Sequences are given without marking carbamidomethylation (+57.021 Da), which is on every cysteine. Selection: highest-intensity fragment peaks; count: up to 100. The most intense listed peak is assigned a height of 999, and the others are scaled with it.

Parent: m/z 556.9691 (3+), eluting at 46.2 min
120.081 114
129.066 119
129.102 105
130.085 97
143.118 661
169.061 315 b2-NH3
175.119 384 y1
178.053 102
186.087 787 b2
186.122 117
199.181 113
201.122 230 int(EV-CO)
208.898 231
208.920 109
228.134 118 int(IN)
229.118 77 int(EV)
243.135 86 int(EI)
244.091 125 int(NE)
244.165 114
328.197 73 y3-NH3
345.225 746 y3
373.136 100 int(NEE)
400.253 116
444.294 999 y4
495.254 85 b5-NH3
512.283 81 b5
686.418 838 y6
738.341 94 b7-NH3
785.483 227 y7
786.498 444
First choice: GQINVNEEVEIVGIR
Certainty: secure, 99%
Alternatives: none found
PTMs: none | Calculated monoisotopic mass: 1667.8842 Da | Bond coverage: 7 of 14 | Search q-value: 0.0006 | Organism: Amycolatopsis mediterranei | Order not fixed by the main ion series: G1-Q2, I3-V5, N6-E8, E10-I11, G13-I14

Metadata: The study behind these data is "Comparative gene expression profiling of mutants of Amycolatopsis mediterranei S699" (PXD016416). Organism(s): Amycolatopsis mediterranei S699. Proteome profiling compares wild type Amycolatopsis mediterranei S699 with the mutant DCO#34, which produces 24-desmethylrifamycin B, at 42 h and 96 h of growth to study how rifamycin and its analog are made. A strain that does not produce the analog serves as negative control. Sample conditions: material: cells. Protein cleavage by trypsin. Tandem mass spectra were obtained on Q Exactive.